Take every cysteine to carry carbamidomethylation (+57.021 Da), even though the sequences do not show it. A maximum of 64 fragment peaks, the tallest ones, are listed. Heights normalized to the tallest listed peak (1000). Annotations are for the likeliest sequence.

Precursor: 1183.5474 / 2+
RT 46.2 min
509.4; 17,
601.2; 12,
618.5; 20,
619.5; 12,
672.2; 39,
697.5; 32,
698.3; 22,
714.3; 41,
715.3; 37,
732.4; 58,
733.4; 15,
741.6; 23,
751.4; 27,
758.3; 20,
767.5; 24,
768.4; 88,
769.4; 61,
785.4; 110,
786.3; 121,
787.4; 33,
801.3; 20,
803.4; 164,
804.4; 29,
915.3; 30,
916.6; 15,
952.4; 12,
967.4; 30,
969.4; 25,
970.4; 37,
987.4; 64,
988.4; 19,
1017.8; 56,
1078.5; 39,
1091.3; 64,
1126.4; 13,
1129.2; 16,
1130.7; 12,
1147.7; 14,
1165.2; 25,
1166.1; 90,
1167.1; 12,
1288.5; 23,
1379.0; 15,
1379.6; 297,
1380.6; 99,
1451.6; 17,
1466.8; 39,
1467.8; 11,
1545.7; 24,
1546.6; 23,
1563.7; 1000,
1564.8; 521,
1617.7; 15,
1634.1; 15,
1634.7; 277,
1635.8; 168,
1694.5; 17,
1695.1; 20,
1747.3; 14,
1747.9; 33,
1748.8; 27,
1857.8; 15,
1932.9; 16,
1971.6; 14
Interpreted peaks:
ion	m/z
y5	672.2
y7	915.3
y8	1078.5
y11	1379.6
y12	1466.8
y13	1563.7
y14	1634.7
y15	1747.9
y18^2	1017.8
y19^2	1091.3
b7	732.4
b8	803.4
b10	987.4
b13	1288.5
y13-H2O	1545.7
b7-H2O	714.3
b8-H2O	785.4
b8-NH3	786.3
b10-H2O	969.4
b10-NH3	970.4
b7 13C	733.4
b8-NH3 13C	787.4
b8 13C	804.4
b10 13C	988.4
y11 13C	1380.6
y12 13C	1467.8
y13 13C	1564.8
y14 13C	1635.8
y15 13C	1748.8
Top candidate: NAFTGQLAPSPGFYNEYNYGR
Assignment confidence: confident
Modified residues: none
Molecular formula: C108H148N28O33
Precursor error: +1.6 ppm
Matched intensity: 81%
Cleavages seen: 10 of 20
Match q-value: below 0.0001
Stretches of unproven order: N1-A2, T4-Q6, P11-F13, N15-E16, Y17-R21

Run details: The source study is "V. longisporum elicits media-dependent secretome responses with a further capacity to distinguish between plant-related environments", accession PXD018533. The origin of the sample is Verticillium longisporum. Experimental condition: strain: Vl43; material: culture supernatant (exoproteome); medium: simulated xylem medium; time: 4 days in test medium after 4 days pre-culture. The peptides come from proteins digested with trypsin. Peptides were fragmented with CID and the spectra were recorded on LTQ Orbitrap Velos. Fragment masses are of low resolution, good to about 0.5 m/z.